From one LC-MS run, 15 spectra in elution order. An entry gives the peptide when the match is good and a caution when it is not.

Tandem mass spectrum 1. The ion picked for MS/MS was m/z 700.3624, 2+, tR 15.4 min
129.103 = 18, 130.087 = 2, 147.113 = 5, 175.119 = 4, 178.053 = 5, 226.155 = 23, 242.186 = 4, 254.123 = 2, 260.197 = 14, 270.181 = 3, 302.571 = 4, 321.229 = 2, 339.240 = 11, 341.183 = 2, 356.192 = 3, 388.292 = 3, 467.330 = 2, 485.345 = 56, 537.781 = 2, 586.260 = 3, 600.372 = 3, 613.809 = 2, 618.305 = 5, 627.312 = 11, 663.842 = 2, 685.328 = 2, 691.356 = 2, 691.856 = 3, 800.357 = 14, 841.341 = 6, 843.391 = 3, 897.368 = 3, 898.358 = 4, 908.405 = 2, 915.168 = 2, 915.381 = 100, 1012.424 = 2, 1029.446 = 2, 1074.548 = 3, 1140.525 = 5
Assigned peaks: 147.113 [y1 +K] | 260.197 [y2 +L] | 388.292 [y3 +K] | 485.345 [y4 +P] | 600.372 [y5 +D] | 586.260 [b4] | 685.328 [b5 +V] | 800.357 [b6 +D] | 915.381 [b7 +D] | 1140.525 [b9 +PK] | 627.312 [b10^2 +L] | 129.103 [y1-H2O] | 130.087 [y1-NH3] | 242.186 [y2-H2O] | 254.123 [b2-NH3] | 897.368 [b7-H2O] | 898.358 [b7-NH3] | 618.305 [b10-H2O^2] | 691.356 [precursor-H2O^2] | 691.856 [precursor-NH3^2] | 226.155 [int. PK] | 339.240 [int. PKL] | 341.183 [int. DPK]
Plausible peptides:
1) NRE(+57.02)EVDDPKLK (0.30)
2) NREE(+57.02)VDDPKLK (0.25)
3) (+57.02)-NREEVDDPKLK (0.15)
The peaks do not settle the modification site.

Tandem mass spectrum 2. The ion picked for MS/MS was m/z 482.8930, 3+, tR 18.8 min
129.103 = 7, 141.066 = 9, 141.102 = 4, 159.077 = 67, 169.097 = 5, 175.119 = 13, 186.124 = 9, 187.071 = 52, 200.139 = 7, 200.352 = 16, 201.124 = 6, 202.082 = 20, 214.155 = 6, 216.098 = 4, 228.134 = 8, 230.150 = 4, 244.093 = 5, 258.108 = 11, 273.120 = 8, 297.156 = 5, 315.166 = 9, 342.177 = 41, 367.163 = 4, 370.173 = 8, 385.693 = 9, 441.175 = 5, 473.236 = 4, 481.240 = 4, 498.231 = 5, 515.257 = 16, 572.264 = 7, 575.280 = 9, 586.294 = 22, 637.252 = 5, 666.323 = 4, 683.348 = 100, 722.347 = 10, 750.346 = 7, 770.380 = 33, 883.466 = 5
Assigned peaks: 175.119 [y1 +R] | 666.323 [y12^2] | 187.071 [b2 +DA] | 258.108 [b3 +A] | 572.264 [b6 +SNL] | 441.175 [b5-H2O] | 159.077 [a2] | 273.120 [int. ASN] | 297.156 [int. PAQ] | 315.166 [int. SNL]
Plausible peptides:
1) DAASNLSPAQM(+57.02)ER (0.25)
2) DAASNLSPAQME(+57.02)R (0.15)
The peaks do not settle the modification site.

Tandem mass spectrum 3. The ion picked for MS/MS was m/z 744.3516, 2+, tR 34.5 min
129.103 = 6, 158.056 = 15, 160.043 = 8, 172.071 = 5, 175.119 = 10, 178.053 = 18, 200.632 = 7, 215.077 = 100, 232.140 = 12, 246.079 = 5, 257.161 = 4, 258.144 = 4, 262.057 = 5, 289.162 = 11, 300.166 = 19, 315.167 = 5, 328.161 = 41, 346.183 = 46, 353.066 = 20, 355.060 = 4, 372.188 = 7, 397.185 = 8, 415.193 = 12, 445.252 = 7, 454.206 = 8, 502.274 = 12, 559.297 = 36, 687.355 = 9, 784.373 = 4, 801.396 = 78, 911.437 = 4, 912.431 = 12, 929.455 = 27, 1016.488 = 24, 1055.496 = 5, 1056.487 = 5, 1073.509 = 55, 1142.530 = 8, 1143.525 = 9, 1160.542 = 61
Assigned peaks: 175.119 [y1 +R] | 232.140 [y2 +G] | 289.162 [y3 +G] | 346.183 [y4 +G] | 445.252 [y5 +V] | 502.274 [y6 +G] | 559.297 [y7 +G] | 687.355 [y8 +Q] | 801.396 [y10 +GG] | 929.455 [y11 +Q] | 1016.488 [y12 +S] | 1073.509 [y13 +G] | 1160.542 [y14 +S] | 158.056 [b2 +(+43.01)-GG] | 215.077 [b3 +G] | 328.161 [b4 +L] | 415.193 [b5 +S] | 784.373 [y10-NH3] | 912.431 [y11-NH3] | 1055.496 [y13-H2O] | 1056.487 [y13-NH3] | 1143.525 [y14-NH3] | 397.185 [b5-H2O] | 454.206 [b6-H2O] | 300.166 [a4] | 172.071 [int. GGG] | 258.144 [int. GLS] | 315.167 [int. GGLS]
Plausible peptides:
1) (+43.01)-GGGLSGSQGGQGGVGGGR (0.90)

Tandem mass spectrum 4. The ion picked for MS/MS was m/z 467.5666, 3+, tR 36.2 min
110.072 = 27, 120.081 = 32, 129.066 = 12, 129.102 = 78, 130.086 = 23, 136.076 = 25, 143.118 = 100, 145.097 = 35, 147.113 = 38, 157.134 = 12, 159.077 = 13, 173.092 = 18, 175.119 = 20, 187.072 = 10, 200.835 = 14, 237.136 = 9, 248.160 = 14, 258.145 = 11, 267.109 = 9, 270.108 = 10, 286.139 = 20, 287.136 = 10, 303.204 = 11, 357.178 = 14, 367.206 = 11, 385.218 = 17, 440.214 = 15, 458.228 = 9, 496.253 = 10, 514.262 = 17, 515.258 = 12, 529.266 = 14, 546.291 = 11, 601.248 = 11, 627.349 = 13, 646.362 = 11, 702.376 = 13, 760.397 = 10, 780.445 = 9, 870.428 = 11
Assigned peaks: 147.113 [y1 +K] | 303.204 [y3 +GV] | 546.291 [y5 +QD] | 702.376 [y7 +GV] | 237.136 [b2 +VH] | 601.248 [b5 +C(+57.02)FG] | 129.102 [y1-H2O] | 130.086 [y1-NH3] | 529.266 [y5-NH3] | 627.349 [y6-H2O] | 110.072 [immonium H] | 120.081 [immonium F]
Plausible peptides:
1) VHC(+57.02)FGPGVQDGVK isolated at M+1 (0.99)

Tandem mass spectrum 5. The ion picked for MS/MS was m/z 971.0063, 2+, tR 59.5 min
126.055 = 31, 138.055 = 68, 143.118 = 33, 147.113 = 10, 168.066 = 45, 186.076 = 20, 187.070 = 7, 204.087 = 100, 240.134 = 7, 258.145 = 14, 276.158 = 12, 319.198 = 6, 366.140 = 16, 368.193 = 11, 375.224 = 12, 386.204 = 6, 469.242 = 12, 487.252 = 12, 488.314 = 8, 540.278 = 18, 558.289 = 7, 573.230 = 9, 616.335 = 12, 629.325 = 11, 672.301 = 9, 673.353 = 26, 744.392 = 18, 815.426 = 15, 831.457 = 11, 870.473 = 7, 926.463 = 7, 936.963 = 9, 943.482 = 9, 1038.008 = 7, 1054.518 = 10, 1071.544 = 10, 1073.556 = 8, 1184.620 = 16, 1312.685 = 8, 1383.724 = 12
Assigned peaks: 147.113 [y1 +K] | 319.198 [y3 +TA] | 616.335 [y6 +PEA] | 673.353 [y7 +G] | 744.392 [y8 +A] | 815.426 [y9 +A] | 943.482 [y10 +Q] | 1071.544 [y11 +Q] | 1184.620 [y12 +L] | 1312.685 [y13 +Q] | 1383.724 [y14 +A] | 258.145 [b2 +(+57.02)-LS] | 386.204 [b3 +Q] | 487.252 [b4 +T] | 558.289 [b5 +A] | 629.325 [b6 +A] | 870.473 [b8 +QL] | 926.463 [y10-NH3] | 1054.518 [y11-NH3] | 240.134 [b2-H2O] | 368.193 [b3-H2O] | 469.242 [b4-H2O] | 540.278 [b5-H2O] | 143.118 [a1]
Plausible peptides:
1) (+57.02)-LSQTAAQLQQAAGPEATAK (0.70)

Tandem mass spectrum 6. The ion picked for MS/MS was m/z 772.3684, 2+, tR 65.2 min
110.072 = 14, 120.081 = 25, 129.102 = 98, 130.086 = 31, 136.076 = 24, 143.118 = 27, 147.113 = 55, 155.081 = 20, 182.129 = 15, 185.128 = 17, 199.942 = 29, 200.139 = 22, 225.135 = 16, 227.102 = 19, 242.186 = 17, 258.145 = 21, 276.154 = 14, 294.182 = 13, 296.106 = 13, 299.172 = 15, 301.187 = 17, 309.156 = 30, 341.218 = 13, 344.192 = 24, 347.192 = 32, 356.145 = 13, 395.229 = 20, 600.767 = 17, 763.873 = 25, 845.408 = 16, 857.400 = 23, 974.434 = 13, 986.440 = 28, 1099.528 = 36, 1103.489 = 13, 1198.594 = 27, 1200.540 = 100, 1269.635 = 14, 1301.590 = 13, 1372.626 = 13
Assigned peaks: 147.113 [y1 +K] | 294.182 [y2 +F] | 395.229 [y3 +T] | 845.408 [y7] | 1103.489 [y9 +EE] | 1200.540 [y10 +P] | 1301.590 [y11 +T] | 1372.626 [y12 +A] | 344.192 [b3 +(+43.01)-KAT] | 129.102 [y1-H2O] | 130.086 [y1-NH3] | 225.135 [b2-H2O] | 356.145 [int. PEE] | 120.081 [immonium F] | 136.076 [immonium Y]
Plausible peptides:
1) (+43.01)-KATPEETAYDTFK (0.90)

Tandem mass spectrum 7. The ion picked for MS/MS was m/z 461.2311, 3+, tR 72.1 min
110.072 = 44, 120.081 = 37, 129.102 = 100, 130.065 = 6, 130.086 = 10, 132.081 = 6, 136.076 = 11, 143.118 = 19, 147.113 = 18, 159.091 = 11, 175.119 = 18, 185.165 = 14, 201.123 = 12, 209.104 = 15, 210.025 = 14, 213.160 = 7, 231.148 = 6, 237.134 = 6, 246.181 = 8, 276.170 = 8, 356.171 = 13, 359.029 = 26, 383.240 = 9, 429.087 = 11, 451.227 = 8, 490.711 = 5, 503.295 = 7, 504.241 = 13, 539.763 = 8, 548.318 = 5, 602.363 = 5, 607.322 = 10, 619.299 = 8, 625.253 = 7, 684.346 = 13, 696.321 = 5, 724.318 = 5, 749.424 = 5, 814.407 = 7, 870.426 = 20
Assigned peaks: 147.113 [y1 +K] | 246.181 [y2 +V] | 383.240 [y3 +H] | 684.346 [y5 +WD] | 870.426 [y6 +W] | 504.241 [y7^2 +H] | 539.763 [y8^2 +A] | 130.086 [y1-NH3] | 129.102 [a1] | 276.170 [a2] | 209.104 [int. AH] | 237.134 [int. HV] | 356.171 [int. FAH] | 625.253 [int. HWWD] | 110.072 [immonium H] | 120.081 [immonium F] | 159.091 [immonium W]
Plausible peptides:
1) (+57.02)-VFAHWWDHVK (0.65)

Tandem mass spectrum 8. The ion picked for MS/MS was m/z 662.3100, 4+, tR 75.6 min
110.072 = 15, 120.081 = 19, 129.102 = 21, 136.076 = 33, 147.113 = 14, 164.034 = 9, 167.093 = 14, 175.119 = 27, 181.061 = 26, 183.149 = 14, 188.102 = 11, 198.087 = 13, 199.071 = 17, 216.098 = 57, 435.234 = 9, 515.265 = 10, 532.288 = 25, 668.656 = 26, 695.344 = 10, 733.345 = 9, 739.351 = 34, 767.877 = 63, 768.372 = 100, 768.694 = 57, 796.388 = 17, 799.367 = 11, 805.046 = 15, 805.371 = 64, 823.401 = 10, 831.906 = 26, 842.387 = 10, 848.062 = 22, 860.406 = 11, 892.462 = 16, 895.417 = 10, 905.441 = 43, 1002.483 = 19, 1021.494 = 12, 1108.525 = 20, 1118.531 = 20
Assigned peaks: 175.119 [y1 +R] | 435.234 [y3 +PY] | 532.288 [y4 +P] | 695.344 [y5 +Y] | 1118.531 [y8 +PYY] | 767.877 [y11^2 +PYR] | 831.906 [y12^2 +Q] | 905.441 [y13^2 +F] | 1002.483 [y14^2 +H(+57.02)] | 668.656 [y14^3] | 1108.525 [y16^2 +PD] | 739.351 [y16^3] | 216.098 [b2 +SQ] | 515.265 [y4-NH3] | 823.401 [y12-NH3^2] | 198.087 [b2-H2O] | 199.071 [b2-NH3] | 188.102 [a2] | 110.072 [immonium H] | 120.081 [immonium F] | 136.076 [immonium Y] | 768.372 [y11^2 iso1]
Plausible peptides:
1) SQQSPDH(+57.02)FQPYRPYYYPPYR (0.85)
2) SQQSPD(+57.02)HFQPYRPYYYPPYR (0.05)
The peaks do not settle the modification site.

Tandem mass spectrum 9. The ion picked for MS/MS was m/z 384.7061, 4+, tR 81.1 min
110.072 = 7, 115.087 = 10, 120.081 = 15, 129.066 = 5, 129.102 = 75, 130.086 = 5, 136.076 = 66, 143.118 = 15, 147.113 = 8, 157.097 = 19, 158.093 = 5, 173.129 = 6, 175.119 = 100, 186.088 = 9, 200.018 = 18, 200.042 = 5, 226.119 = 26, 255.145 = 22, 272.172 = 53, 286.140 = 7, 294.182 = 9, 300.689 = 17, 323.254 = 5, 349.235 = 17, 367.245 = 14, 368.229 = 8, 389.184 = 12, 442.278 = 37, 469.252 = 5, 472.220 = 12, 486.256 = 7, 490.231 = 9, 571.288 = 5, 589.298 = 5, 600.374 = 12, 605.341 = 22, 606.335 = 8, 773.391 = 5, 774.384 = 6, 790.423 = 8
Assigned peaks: 175.119 [y1 +R] | 272.172 [y2 +P] | 442.278 [y4 +GI] | 605.341 [y5 +Y] | 790.423 [y7 +GQ] | 157.097 [b2 +GV] | 158.093 [y1-NH3] | 255.145 [y2-NH3] | 367.245 [y3-H2O] | 368.229 [y3-NH3] | 773.391 [y7-NH3] | 129.102 [a2] | 186.088 [int. GQ] | 226.119 [int. PQ] | 389.184 [int. PQY] | 490.231 [int. PQYT] | 589.298 [int. PQYTV] | 136.076 [immonium Y]
Plausible peptides:
1) GVPQYTVGQYGIPR isolated at M+1 (0.90)

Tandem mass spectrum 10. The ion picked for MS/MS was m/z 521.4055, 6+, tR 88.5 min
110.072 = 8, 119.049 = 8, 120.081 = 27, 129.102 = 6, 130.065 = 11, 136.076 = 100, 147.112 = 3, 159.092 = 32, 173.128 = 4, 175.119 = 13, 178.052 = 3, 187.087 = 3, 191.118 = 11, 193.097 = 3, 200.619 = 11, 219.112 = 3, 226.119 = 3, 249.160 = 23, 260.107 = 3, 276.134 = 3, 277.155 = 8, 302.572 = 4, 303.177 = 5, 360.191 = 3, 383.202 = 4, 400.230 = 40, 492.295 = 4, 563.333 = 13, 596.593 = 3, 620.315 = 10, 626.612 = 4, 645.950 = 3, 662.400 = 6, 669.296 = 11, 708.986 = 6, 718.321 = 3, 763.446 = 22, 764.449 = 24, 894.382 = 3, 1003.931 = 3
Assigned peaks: 175.119 [y1 +R] | 303.177 [y2 +Q] | 400.230 [y3 +P] | 200.619 [y3^2] | 620.315 [y5 +GY] | 219.112 [b2 +AF] | 276.134 [b3 +G] | 626.612 [b16^3] | 669.296 [b17^3 +Q] | 718.321 [b18^3 +F] | 383.202 [y3-NH3] | 191.118 [a2] | 226.119 [int. PQ] | 110.072 [immonium H] | 120.081 [immonium F] | 136.076 [immonium Y] | 159.092 [immonium W]
Plausible peptides:
1) AFGVHDQSHSFQFHHDQFWYGYPQR isolated at M+2 (0.85)

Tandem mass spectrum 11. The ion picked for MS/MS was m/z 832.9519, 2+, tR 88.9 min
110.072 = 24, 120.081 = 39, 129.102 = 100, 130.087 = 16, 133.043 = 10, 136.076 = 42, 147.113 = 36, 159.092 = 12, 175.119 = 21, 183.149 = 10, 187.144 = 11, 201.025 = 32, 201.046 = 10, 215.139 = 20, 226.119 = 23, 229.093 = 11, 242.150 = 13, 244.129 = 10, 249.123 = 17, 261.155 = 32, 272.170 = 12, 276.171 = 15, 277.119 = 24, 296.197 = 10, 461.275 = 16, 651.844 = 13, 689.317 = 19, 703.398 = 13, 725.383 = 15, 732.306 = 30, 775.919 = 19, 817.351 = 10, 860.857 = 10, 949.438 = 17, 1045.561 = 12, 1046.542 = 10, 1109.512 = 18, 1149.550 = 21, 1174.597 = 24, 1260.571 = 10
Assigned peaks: 147.113 [y1 +K] | 261.155 [y2 +N] | 461.275 [y4 +SI] | 703.398 [y6 +LE] | 1045.561 [y9 +NDI] | 1174.597 [y10 +E] | 651.844 [y11^2 +K] | 725.383 [y12^2 +F] | 215.139 [b2 +IT] | 129.102 [y1-H2O] | 130.087 [y1-NH3] | 244.129 [y2-NH3] | 187.144 [a2] | 120.081 [immonium F]
Plausible peptides:
1) ITFKENDILESINK isolated at M+1 (0.99)

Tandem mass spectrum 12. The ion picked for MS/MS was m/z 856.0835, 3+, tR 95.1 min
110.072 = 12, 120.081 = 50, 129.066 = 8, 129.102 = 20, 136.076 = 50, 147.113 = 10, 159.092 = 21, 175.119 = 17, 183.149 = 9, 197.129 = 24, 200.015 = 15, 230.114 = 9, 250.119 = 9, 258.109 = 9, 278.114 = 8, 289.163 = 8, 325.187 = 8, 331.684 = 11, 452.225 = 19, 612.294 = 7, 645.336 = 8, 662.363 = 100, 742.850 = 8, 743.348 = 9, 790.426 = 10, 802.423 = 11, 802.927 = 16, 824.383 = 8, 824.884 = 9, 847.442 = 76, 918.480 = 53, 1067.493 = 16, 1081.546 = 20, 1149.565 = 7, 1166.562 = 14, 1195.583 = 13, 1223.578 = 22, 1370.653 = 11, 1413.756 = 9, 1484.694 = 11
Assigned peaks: 175.119 [y1 +R] | 289.163 [y2 +N] | 452.225 [y3 +Y] | 662.363 [y5 +PI] | 331.684 [y5^2] | 790.426 [y6 +Q] | 847.442 [y7 +G] | 918.480 [y8 +A] | 1081.546 [y9 +Y] | 1195.583 [y10 +N] | 129.066 [b2 +AG] | 258.109 [b3 +E] | 1067.493 [b10] | 1166.562 [b11 +V] | 1223.578 [b12 +G] | 612.294 [b12^2] | 1370.653 [b13 +F] | 1484.694 [b14 +N] | 742.850 [b14^2] | 824.383 [b15^2 +Y] | 645.336 [y5-NH3] | 230.114 [a3] | 250.119 [int. NY-CO] | 278.114 [int. NY] | 120.081 [immonium F] | 136.076 [immonium Y] | 159.092 [immonium W] | 743.348 [b14^2 iso1] | 824.884 [b15^2 iso1]
Plausible peptides:
1) AGEWGPRPSEVGFNYAGQPIYNR isolated at M+1 (0.99)

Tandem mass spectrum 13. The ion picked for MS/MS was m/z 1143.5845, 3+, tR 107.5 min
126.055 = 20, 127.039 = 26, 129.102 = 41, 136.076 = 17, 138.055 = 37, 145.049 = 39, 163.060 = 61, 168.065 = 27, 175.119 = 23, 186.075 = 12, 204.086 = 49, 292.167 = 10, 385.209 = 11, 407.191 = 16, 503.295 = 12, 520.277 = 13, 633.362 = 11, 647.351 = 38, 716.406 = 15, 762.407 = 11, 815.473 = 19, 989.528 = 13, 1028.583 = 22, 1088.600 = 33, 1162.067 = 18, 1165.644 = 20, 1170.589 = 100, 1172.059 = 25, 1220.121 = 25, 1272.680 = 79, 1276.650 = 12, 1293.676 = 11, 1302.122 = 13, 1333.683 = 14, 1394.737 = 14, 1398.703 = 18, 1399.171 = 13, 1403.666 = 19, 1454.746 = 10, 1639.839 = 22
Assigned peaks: 175.119 [y1 +R] | 503.295 [y4 +LTN] | 716.406 [y6 +NV] | 815.473 [y7 +V] | 1028.583 [y9 +NV] | 1165.644 [y10 +H] | 647.351 [y11^2 +Q] | 1394.737 [y12 +T] | 1170.589 [y20^2] | 1220.121 [y21^2 +V] | 1276.650 [y22^2 +L] | 1333.683 [y23^2 +N] | 1454.746 [y25^2 +LE] | 292.167 [b2 +YK] | 407.191 [b3 +D] | 520.277 [b4 +I] | 633.362 [b5 +L] | 762.407 [b6 +E] | 989.528 [b8 +NL] | 1088.600 [b9 +V] | 1162.067 [y20-NH3^2] | 136.076 [immonium Y]
Plausible peptides:
1) YKDILENLVPEDEKEAFTQHNVVNVLTNR isolated at M+1 (0.99)

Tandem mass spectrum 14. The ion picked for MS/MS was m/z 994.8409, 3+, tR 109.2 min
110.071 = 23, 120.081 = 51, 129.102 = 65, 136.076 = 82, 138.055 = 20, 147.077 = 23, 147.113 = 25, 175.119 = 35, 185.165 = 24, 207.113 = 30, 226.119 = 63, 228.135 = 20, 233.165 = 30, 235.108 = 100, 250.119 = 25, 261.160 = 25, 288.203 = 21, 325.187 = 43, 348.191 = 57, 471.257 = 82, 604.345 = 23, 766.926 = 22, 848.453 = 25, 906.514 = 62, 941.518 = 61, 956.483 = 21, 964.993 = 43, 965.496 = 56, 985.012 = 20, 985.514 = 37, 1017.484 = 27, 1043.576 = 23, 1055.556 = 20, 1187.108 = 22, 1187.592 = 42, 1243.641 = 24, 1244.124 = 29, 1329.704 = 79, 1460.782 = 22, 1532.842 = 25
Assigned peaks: 147.113 [y1 +K] | 906.514 [y15^2] | 1187.108 [y20^2] | 1243.641 [y21^2 +L] | 235.108 [b2 +YA] | 348.191 [b3 +L] | 129.102 [y1-H2O] | 207.113 [a2] | 120.081 [immonium F] | 136.076 [immonium Y]
Plausible peptides:
1) YALFLDDESDPLETLNLKEQEKELK isolated at M+2 (0.90)

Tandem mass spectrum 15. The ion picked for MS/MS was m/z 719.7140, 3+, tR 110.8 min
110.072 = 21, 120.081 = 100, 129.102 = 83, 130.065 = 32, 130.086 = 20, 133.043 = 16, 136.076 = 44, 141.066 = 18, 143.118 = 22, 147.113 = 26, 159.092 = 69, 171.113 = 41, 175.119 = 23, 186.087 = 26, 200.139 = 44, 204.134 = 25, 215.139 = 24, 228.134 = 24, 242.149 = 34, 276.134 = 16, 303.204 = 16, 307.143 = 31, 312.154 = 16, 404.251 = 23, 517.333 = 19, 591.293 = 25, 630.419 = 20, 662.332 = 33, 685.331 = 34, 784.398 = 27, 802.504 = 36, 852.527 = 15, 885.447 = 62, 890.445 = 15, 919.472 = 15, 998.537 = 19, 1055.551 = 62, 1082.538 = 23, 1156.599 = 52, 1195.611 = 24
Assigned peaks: 147.113 [y1 +K] | 204.134 [y2 +G] | 303.204 [y3 +V] | 404.251 [y4 +T] | 517.333 [y5 +L] | 630.419 [y6 +L] | 802.504 [y8 +TA] | 186.087 [b2 +AN] | 129.102 [y1-H2O] | 130.086 [y1-NH3] | 312.154 [int. PVD] | 159.092 [immonium W]
Plausible peptides:
1) ANDGELKPVDWETALLTVGK isolated at M+1 (0.90)

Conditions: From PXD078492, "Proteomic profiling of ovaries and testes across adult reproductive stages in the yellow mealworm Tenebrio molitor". The sample under study is from Tenebrio molitor. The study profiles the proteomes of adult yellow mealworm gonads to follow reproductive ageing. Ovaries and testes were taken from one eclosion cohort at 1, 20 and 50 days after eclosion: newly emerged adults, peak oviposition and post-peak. Sample conditions: material: ovary; time: 1 days post-eclosion. Proteins were subjected to digestion with trypsin. The spectra come from Q Exactive HF, and fragmentation was by HCD.